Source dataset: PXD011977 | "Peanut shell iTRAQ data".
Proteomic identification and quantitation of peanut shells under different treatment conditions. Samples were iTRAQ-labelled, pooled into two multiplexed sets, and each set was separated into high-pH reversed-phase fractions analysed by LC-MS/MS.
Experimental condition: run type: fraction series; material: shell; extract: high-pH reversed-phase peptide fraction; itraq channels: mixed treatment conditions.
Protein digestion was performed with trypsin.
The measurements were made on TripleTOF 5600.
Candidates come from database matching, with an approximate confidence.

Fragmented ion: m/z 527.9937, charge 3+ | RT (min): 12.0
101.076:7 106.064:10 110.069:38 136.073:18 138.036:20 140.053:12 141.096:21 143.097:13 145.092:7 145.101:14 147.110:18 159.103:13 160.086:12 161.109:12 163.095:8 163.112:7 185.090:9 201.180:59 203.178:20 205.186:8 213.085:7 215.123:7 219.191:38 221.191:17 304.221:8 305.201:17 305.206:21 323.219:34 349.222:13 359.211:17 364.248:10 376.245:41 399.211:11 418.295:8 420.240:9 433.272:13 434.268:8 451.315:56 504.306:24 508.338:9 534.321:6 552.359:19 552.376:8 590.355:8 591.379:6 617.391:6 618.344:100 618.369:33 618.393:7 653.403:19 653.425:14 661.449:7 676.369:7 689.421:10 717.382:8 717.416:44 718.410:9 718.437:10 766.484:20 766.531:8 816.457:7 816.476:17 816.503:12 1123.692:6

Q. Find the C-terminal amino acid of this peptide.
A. K (lysine).

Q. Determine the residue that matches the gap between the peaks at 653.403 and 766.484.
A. The gap is 113.081, which matches leucine or isoleucine (L/I), residue mass 113.084.

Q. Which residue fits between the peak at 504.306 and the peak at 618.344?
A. The gap is 114.038, which matches asparagine (N), residue mass 114.043.

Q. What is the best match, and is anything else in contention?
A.
1. (+304.21)-AGANVVLTTK(+304.21) [0.99]

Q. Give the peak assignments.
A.
m/z 451.315: y1
m/z 552.359: y2
m/z 653.403: y3
m/z 766.484: y4
m/z 376.245: b1
m/z 433.272: b2
m/z 504.306: b3
m/z 618.344: b4
m/z 717.416: b5
m/z 816.476: b6
m/z 689.421: a5

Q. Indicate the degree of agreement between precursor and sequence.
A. Referenced to the computed m/z of 527.9976, the error is -7.5 ppm.

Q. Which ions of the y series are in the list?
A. y1, y2, y3 and y4.

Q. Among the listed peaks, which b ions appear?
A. b1, b2, b3, b4, b5 and b6.

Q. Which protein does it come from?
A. T-complex protein 1 subunit alpha (DS421_19g665180, A0A6B9VD42), residues 36 to 45.